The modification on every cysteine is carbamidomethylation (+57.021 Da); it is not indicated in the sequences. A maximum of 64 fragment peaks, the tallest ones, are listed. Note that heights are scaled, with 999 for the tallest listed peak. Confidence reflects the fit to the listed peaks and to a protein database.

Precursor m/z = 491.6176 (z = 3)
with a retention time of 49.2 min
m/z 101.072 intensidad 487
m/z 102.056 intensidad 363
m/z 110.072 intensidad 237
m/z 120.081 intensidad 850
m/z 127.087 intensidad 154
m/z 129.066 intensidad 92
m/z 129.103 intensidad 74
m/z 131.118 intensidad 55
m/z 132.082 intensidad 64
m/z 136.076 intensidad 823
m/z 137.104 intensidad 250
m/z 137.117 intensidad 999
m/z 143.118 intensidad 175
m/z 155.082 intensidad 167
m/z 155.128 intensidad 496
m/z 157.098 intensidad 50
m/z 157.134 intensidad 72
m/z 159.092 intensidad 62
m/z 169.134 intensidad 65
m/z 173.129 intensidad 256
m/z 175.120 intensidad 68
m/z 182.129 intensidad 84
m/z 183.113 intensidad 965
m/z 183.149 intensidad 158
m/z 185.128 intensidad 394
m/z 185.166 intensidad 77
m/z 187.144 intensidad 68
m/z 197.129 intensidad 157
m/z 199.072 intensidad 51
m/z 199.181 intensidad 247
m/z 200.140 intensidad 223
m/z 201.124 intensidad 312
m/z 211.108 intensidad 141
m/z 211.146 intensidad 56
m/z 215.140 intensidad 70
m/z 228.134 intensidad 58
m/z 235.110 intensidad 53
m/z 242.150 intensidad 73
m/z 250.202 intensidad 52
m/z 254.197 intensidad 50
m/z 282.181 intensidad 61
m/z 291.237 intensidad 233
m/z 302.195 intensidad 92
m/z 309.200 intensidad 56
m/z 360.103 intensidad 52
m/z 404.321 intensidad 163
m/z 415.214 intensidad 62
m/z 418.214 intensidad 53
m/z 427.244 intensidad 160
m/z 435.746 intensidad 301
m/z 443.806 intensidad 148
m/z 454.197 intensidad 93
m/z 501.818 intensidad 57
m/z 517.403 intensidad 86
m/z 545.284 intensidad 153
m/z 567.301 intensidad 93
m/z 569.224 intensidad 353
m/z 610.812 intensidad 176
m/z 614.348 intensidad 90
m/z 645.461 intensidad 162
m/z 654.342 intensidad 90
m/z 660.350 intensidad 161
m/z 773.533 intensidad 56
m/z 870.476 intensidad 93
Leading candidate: QVEDDIQQLLK[Label:13C(6)15N(2)]K[Label:13C(6)15N(2)] (confident, 99%)
Molecular formula: C51[13C]12H109N13[15N]4O22
Calculated mass: 1471.8217 Da
Precursor mass error: +6.3 ppm
Backbone bonds with an ion: 8 of 11
Observed mass: 1471.831 Da
Stretches of unproven order: Q1-V2, E3-D5
Marked peaks: y(1) = 155.128, y(2) = 291.237, y(3) = 404.321, y(4) = 517.403, y(5) = 645.461, y(6) = 773.533, y(7) 2+ = 443.806, b(2) = 228.134, y(1)-H2O = 137.117, y(10)-H2O 2+ = 614.348, b(2)-NH3 = 211.108, b(4)-H2O = 454.197, b(5)-H2O = 569.224, a(1) = 101.072, a(2) = 200.140, internal-EDD = 360.103, Imm-E = 102.056

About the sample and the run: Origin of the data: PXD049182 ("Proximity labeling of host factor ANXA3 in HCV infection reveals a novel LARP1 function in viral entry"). Recorded for this sample: organism: Homo sapiens; hepatitis C virus; strain: Huh7.5; material: cell lysate streptavidin pull-down; extract: biotinylated proteins, streptavidin enrichment, in-gel trypsin digest. The protein sample was treated with trypsin for digestion. The fragmentation method was HCD, and the measurements were made on Q Exactive.